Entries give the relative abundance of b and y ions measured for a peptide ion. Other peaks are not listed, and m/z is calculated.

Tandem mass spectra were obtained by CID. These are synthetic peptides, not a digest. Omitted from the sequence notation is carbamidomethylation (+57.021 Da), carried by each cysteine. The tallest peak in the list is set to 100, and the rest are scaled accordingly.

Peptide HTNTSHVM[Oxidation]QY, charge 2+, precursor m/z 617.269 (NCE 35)
239.114 10 b2
310.140 18 y2
339.651 5 b6^2
347.155 1 y5^2
353.157 3 b3
441.195 1 y7^2
454.204 17 b4
457.175 56 y3
462.703 18 b8^2
526.733 100 b9^2
541.237 6 b5
548.740 1 y9^2
556.244 17 y4
678.295 23 b6
693.302 9 y5
777.364 56 b7
780.334 7 y6
881.382 7 y7
924.399 34 b8
995.425 19 y8
1096.473 16 y9

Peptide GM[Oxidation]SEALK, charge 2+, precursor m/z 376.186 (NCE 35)
147.113 14 y1
205.064 20 b2
230.642 1 y4^2
260.197 7 y2
274.158 1 y5^2
292.096 5 b3
331.234 5 y3
347.676 22 y6^2
421.139 2 b4
460.277 7 y4
492.176 3 b5
547.309 100 y5
605.260 14 b6

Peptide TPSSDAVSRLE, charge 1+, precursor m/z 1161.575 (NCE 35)
373.172 1 b4
417.246 1 y3
488.199 1 b5
504.278 2 y4
559.236 1 b6
603.346 2 y5
658.304 2 b7
674.383 100 y6
745.336 1 b8
789.410 3 y7
876.442 5 y8
901.437 22 b9
963.474 42 y9
1014.521 20 b10
1060.527 6 y10

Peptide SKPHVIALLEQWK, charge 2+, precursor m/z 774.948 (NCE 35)
216.134 1 b2
313.187 1 b3
333.192 3 y2
367.221 1 b7^2
408.734 1 y6^2
423.763 1 b8^2
444.253 3 y7^2
450.246 3 b4
461.251 3 y3
480.305 1 b9^2
544.827 1 b10^2
549.314 7 b5
550.329 2 y9^2
590.293 11 y4
608.856 2 b11^2
618.859 3 y10^2
662.398 9 b6
667.385 100 y11^2
701.896 8 b12^2
703.377 10 y5
731.432 5 y12^2
733.436 6 b7
816.461 8 y6
846.520 4 b8
887.499 15 y7
959.604 5 b9
1000.583 30 y8
1088.646 6 b10
1099.651 16 y9
1216.705 5 b11
1236.710 4 y10
1333.763 20 y11
1402.784 2 b12

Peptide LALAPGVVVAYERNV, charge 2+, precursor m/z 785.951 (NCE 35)
232.129 1 y2
298.213 9 b3
369.250 14 b4
388.230 4 y3
466.302 1 b5
475.259 1 y8^2
517.273 9 y4
523.324 3 b6
524.793 1 y9^2
553.304 1 y10^2
601.830 56 y11^2
622.392 11 b7
637.349 14 y12^2
670.390 9 b13^2
680.336 21 y5
693.891 6 y13^2
721.461 12 b8
727.412 8 b14^2
729.409 1 y14^2
751.373 22 y6
820.529 11 b9
850.442 21 y7
891.566 10 b10
949.510 25 y8
1048.579 3 y9
1054.630 6 b11
1105.600 4 y10
1183.672 3 b12
1202.653 100 y11
1273.690 6 y12
1339.773 5 b13
1386.774 1 y13
1453.816 1 b14
1457.811 1 y14

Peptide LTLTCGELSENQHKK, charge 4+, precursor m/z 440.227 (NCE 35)
138.094 1 y3^3
138.108 1 y2^2
147.113 3 y1
215.139 7 b2
275.208 2 y2
327.688 4 y5^2
328.223 15 b3
328.514 15 y8^3
371.528 4 y9^3
390.535 12 y10^3
392.209 12 y6^2
412.267 10 y3
429.271 24 b4
435.725 4 y7^2
477.561 5 y12^3
492.267 100 y8^2
515.256 39 y13^3
537.931 12 b14^3
556.788 19 y9^2
585.299 50 y10^2
589.301 18 b5
646.323 5 b6
654.368 3 y5
665.314 4 y11^2
715.838 1 y12^2
742.346 2 b13^2
775.365 11 b7
783.411 1 y6
806.393 1 b14^2
870.443 1 y7
888.450 1 b8

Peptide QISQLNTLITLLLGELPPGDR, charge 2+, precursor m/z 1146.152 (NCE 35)
347.167 1 y3
444.220 6 y4
457.241 3 b4
541.273 100 y5
570.325 4 b5
590.340 1 y11^2
654.357 21 y6
684.367 3 b6
697.406 1 y13^2
753.948 3 y14^2
783.400 11 y7
785.415 1 b7
804.472 2 y15^2
840.421 59 y8
861.493 20 y16^2
898.499 6 b8
953.505 25 y9
982.065 1 y18^2
1011.583 11 b9
1025.581 1 y19^2
1066.589 29 y10
1112.631 4 b10
1179.673 9 y11
1225.715 9 b11
1280.721 29 y12
1338.799 15 b12
1393.805 16 y13
1451.883 14 b13
1506.889 6 y14
1508.905 3 b14
1607.937 3 y15
1637.947 18 b15
1721.980 2 y16
1751.031 46 b16
1835.064 2 y17
1848.084 2 b17
1945.137 1 b18
1963.122 1 y18

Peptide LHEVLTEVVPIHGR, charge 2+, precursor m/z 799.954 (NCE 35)
232.140 1 y2
251.150 8 b2
369.199 5 y3
380.193 14 b3
389.240 1 y7^2
461.256 1 b8^2
479.261 14 b4
482.283 2 y4
504.285 2 y9^2
559.316 1 b10^2
579.336 100 y5
592.345 28 b5
610.362 1 y11^2
678.405 37 y6
684.388 1 b12^2
693.393 25 b6
712.898 1 b13^2
743.412 15 y13^2
777.473 33 y7
822.436 13 b7
906.516 29 y8
921.504 40 b8
1007.563 54 y9
1020.572 77 b9
1117.625 2 b10
1120.647 34 y10
1219.716 18 y11
1230.709 6 b11
1348.758 20 y12
1367.768 8 b12
1424.790 1 b13

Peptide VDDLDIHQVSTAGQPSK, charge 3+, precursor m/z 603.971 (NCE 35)
215.103 14 b2
230.132 1 y4^2
234.145 1 y2
258.642 1 y5^2
294.161 1 y6^2
330.130 13 b3
331.198 12 y3
344.685 5 y7^2
388.201 4 y8^2
404.695 1 b7^2
437.735 1 y9^2
443.214 6 b4
459.256 5 y4
468.725 8 b8^2
501.764 2 y10^2
516.278 35 y5
558.241 16 b5
587.315 21 y6
612.299 3 b11^2
626.836 29 y12^2
647.817 9 b12^2
671.325 5 b6
684.349 33 y13^2
688.362 26 y7
740.891 30 y14^2
775.394 48 y8
788.884 1 b15^2
798.405 100 y15^2
808.384 3 b7
832.400 3 b16^2
855.918 80 y16^2
874.463 4 y9
936.442 6 b8
1002.521 3 y10
1035.510 5 b9
1122.543 2 b10
1139.580 1 y11
1223.590 1 b11
1252.664 1 y12
1294.627 1 b12
1351.649 1 b13
1367.691 1 y13
1479.707 1 b14
1480.775 1 y14

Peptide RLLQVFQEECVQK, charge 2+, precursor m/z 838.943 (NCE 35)
270.192 4 b2
275.171 17 y2
374.240 12 y3
379.240 1 b6^2
383.277 8 b3
443.269 2 b7^2
507.790 10 b8^2
511.335 22 b4
534.245 42 y8^2
534.270 42 y4
572.311 12 b9^2
583.779 3 y9^2
610.404 65 b5
647.808 8 y10^2
652.327 13 b10^2
663.313 36 y5
757.472 58 b6
760.893 11 y12^2
765.890 8 b12^2
792.356 22 y6
885.531 57 b7
920.414 10 y7
1014.573 70 b8
1067.483 40 y8
1143.616 90 b9
1166.551 12 y9
1294.610 8 y10
1303.646 35 b10
1402.715 100 b11
1407.694 5 y11
1520.778 6 y12
1530.773 49 b12

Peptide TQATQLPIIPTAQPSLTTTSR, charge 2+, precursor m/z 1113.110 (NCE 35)
363.199 1 y3
402.198 1 b4
464.246 1 y4
530.257 1 b5
531.283 1 y10^2
565.294 2 y5
630.333 1 y12^2
643.341 10 b6
678.378 1 y6
686.875 1 y13^2
740.394 1 b7
743.417 1 y14^2
765.410 1 y7
791.944 2 y15^2
848.486 2 y16^2
853.478 8 b8
862.463 17 y8
912.515 1 y17^2
963.039 2 y18^2
966.562 34 b9
990.521 7 y9
998.557 2 y19^2
1061.559 2 y10
1062.587 1 y20^2
1063.615 1 b10
1162.606 1 y11
1164.662 1 b11
1235.699 4 b12
1259.659 100 y12
1363.758 9 b13
1372.743 17 y13
1460.811 1 b14
1485.827 2 y14
1547.843 1 b15
1582.880 78 y15
1660.927 2 b16
1695.964 8 y16
1761.974 1 b17
1824.023 1 y17
1863.022 1 b18
1925.070 1 y18
1964.070 1 b19
1996.107 1 y19

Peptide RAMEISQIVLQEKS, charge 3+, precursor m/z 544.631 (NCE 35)
180.097 1 b3^2
228.146 1 b2
234.145 2 y2
246.127 1 y4^2
301.160 1 b5^2
302.669 1 y5^2
344.676 2 b6^2
352.203 2 y6^2
359.186 1 b3
363.187 3 y3
408.705 6 b7^2
408.745 6 y7^2
465.247 25 b8^2
488.229 13 b4
514.781 29 b9^2
516.290 26 y9^2
571.324 11 b10^2
601.313 5 b5
604.330 9 y5
635.353 9 b11^2
637.354 1 y11^2
688.345 3 b6
699.874 27 b12^2
703.398 10 y6
738.392 1 y13^2
763.922 100 b13^2
816.403 13 b7
816.483 13 y7
929.487 4 b8
944.541 1 y8
1028.556 3 b9
1031.573 1 y9
1141.640 1 b10
1144.657 1 y10
1269.698 1 b11
1398.741 1 b12